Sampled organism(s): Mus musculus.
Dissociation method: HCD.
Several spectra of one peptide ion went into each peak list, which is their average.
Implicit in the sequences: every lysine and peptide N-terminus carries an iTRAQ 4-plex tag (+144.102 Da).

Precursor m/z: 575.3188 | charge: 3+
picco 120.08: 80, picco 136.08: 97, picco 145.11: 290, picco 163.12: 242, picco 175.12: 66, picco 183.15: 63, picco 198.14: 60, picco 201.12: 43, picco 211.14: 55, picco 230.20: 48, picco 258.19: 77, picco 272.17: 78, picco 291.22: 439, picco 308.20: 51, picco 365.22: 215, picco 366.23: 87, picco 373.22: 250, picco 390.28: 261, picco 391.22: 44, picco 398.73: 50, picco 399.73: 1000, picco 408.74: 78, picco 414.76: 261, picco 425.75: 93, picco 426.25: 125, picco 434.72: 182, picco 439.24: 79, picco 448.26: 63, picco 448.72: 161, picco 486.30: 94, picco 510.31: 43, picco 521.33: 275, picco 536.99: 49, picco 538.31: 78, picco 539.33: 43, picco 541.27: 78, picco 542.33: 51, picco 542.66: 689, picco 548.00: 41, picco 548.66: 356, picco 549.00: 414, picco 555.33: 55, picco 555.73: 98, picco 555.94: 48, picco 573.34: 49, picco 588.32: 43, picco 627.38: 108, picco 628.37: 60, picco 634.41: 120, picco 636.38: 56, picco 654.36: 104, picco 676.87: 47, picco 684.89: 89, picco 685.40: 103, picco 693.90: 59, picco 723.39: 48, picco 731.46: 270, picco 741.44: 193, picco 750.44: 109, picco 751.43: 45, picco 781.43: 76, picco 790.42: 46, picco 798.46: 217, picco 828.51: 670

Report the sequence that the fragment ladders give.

Neutral mass 1722.935 Da (precursor m/z 575.3188, 3+).

For the y series, read from the C-terminus and start from water plus a proton (19.018):
y1 291.22: +272.20 = K(+144.10)
y2 390.28: +99.06 = V
y3 521.33: +131.05 = M
y4 634.41: +113.08 = L/I
y5 731.46: +97.05 = P
y6 828.51: +97.05 = P
From the final y ion to the whole peptide (MH+): 895.43 = a gap, not read here

b ions in order from the N-terminus, measured from a proton (1.007):
b1 258.19: +257.18 = L/I with the terminal +144.10
b2 373.22: +115.03 = D
b3 486.30: +113.08 = L/I
b4 573.34: +87.04 = S

b 573.34 plus y 828.51 differs from the neutral mass plus two protons by 323.10 = a gap, not read here

These steps get as far as LDLS[323.10]PPLMVK, leaving the gaps open. I and L are not distinguished.

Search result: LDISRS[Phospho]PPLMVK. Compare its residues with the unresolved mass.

323.10 Da is RS[Phospho], whose residues add up to 323.099.
Its calculated mass is 1722.935 Da, and the precursor gives 1722.935.

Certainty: 0.98
Assigned peaks: {"399.73": "b6-H3PO4²⁺", "542.66": "parent-H3PO4³⁺", "828.51": "y6", "291.22": "y1", "145.11": "cleaved tag", "521.33": "y3", "731.46": "y5", "390.28": "y2", "414.76": "y6²⁺", "373.22": "b2", "798.46": "b6-H3PO4", "365.22": "b5²⁺", "448.72": "b6²⁺", "634.41": "y4", "627.38": "y10-H3PO4²⁺", "685.40": "y11-H3PO4²⁺ M+1", "486.30": "b3", "684.89": "y11-H3PO4²⁺", "366.23": "y5²⁺", "439.24": "PPLM internal", "538.31": "PPLMV internal", "258.19": "b1", "448.26": "b7-H3PO4²⁺", "183.15": "PL-CO internal", "555.33": "b4-H2O", "211.14": "PL internal", "308.20": "PPL internal", "573.34": "b4", "230.20": "a1", "201.12": "IS internal"}